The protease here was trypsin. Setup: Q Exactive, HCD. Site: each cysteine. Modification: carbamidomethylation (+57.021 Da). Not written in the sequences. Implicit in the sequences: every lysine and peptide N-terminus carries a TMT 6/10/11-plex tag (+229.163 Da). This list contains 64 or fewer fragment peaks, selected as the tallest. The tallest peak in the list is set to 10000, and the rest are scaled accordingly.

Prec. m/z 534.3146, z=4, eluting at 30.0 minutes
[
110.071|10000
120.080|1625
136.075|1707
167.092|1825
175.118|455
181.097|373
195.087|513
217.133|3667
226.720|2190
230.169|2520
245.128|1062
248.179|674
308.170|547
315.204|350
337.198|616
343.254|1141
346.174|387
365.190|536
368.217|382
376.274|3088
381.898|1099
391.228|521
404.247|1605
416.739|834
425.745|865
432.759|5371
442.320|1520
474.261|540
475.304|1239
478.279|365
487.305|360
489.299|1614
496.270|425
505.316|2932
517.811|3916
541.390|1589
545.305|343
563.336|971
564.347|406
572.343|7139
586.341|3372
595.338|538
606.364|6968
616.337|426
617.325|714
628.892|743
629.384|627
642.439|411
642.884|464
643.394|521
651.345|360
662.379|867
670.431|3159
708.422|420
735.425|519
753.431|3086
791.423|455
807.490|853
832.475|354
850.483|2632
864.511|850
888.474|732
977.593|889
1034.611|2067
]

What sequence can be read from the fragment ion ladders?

Precursor: m/z 534.3146; charge: 4+; neutral mass: 2133.229 Da.

y ladder from the C-terminus, baseline water + proton = 19.018:
y1 376.274: +357.256 = K(+229.16)
y2 505.316: +129.042 = E
y3 606.364: +101.048 = T
y4 753.431: +147.067 = F
y5 850.483: +97.052 = P
MH+ exceeds the last y ion by 1283.75, corresponding to residues left unassigned

The b-ion series, read from the N-terminus, with a start of 1.007 (one proton):
b1 343.254: +342.247 = L/I with the terminal +229.16
b2 442.320: +99.066 = V
b3 541.390: +99.070 = V
b4 670.431: +129.041 = E
b5 807.490: +137.059 = H
b6 864.511: +57.021 = G
b7 977.593: +113.082 = L/I
b8 1034.611: +57.018 = G

Joining the ladders at b 1034.611 and y 850.483: 250.15 = a gap (could be H + L/I, in either order)

Together the steps give LVVEHGLG[250.15]PFTEK, with each open stretch written as its mass. Leu and Ile weigh the same, so both are written L.

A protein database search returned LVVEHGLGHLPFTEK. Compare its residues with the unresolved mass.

- HL: calculated 250.143, observed 250.15
The peptide's calculated mass is 2133.235 Da.

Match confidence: 99%
Annotation:
- 110.071: H immonium
- 120.080: F immonium
- 167.092: internal-HG-CO
- 195.087: internal-HG
- 217.133: internal-PF-CO
- 230.169: tag ion
- 245.128: internal-PF
- 308.170: internal-HGL
- 343.254: b1
- 346.174: internal-PFT
- 365.190: internal-HGLG
- 368.217: y4-H2O²⁺
- 376.274: y1
- 391.228: b9³⁺
- 404.247: b5²⁺
- 416.739: y5-H2O²⁺
- 425.745: y5²⁺
- 432.759: b6²⁺
- 442.320: b2
- 487.305: y2-H2O
- 489.299: b7²⁺
- 505.316: y2
- 517.811: b8²⁺
- 541.390: b3
- 586.341: b9²⁺
- 606.364: y3
- 642.439: a4
- 642.884: b10²⁺
- 643.394: b10²⁺ 13C
- 670.431: b4
- 735.425: y4-H2O
- 753.431: y4
- 807.490: b5
- 832.475: y5-H2O
- 850.483: y5
- 864.511: b6
- 977.593: b7
- 1034.611: b8